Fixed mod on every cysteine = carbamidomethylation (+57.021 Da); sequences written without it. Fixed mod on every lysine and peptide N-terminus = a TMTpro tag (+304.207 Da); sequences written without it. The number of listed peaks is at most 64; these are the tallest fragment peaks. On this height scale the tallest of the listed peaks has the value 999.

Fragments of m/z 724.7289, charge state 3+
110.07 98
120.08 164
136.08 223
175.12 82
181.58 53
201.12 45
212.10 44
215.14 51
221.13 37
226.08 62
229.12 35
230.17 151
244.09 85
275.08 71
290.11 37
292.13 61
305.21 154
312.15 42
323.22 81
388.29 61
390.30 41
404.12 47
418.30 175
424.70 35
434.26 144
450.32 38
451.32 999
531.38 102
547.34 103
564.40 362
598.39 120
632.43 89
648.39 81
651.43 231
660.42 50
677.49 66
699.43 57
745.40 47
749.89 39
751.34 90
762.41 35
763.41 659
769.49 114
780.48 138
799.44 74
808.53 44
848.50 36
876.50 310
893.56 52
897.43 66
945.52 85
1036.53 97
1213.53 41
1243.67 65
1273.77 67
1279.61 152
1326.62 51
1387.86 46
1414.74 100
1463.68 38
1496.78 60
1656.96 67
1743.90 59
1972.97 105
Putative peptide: EITDLCNELESLK
Match confidence: almost certain
Other possibilities: none
Molecular formula: C81[13C]14H160N18[15N]4O32S | Calculated mass: 2171.1641 Da | Mass error: +0.4 ppm | Explained intensity: 56% | Neutral mass: 2171.165 Da | Order not shown by the fragments: N7-E8
Interpreted peaks:
- internal SL, 201.12
- internal IT, 215.14
- internal NE-H2O, 226.08
- internal DL, 229.12
- internal NE, 244.09
- internal CN, 275.08
- whole tag, 305.21
- internal CNE, 404.12
- b1, 434.26
- y1, 451.32
- b2, 547.34
- y2, 564.40
- b3, 648.39
- y3, 651.43
- b4-H2O, 745.40
- b4, 763.41
- y4, 780.48
- a5, 848.50
- b5, 876.50
- y5, 893.56
- b6, 1036.53
- b8, 1279.61

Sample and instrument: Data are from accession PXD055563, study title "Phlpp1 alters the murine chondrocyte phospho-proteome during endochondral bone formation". organism=Mus musculus. Experimental condition: material: chondrocytes; extract: total protein (unenriched); fraction: 09. Protease used: trypsin. Source instrument: Orbitrap Fusion Lumos.